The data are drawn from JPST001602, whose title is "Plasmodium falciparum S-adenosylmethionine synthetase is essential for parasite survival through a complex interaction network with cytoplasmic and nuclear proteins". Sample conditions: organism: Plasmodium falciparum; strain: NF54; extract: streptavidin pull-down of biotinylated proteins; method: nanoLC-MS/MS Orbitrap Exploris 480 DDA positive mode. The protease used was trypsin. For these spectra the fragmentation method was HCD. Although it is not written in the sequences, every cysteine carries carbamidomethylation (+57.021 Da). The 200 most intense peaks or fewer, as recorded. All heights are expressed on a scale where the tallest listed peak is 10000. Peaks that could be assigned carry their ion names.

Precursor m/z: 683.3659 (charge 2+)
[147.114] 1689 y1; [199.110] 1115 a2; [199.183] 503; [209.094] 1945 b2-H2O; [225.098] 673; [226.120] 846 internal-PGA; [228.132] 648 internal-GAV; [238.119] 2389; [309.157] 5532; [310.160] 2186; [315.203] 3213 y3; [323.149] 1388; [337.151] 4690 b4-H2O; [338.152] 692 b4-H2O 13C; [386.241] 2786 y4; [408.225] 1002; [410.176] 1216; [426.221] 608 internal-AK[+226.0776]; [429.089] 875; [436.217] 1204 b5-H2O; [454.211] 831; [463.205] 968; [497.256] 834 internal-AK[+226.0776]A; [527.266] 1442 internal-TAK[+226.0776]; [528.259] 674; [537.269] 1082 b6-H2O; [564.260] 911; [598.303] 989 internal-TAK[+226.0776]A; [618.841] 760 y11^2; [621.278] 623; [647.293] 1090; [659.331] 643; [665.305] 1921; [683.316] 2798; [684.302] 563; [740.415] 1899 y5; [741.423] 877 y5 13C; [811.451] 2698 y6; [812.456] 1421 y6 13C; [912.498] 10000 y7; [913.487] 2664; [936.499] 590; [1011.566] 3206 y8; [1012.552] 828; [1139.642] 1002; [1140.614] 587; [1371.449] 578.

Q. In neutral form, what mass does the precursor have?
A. 1364.717 Da, i.e. (m/z − 1.00728) × 2.

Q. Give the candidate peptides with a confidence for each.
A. EPGAVTAK[+226.0776]APAK
Confidence: 90%
Other candidates: none

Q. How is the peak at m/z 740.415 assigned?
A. Identity of m/z 740.415: y5 - the last 5 residues (KAPAK), charge 1+.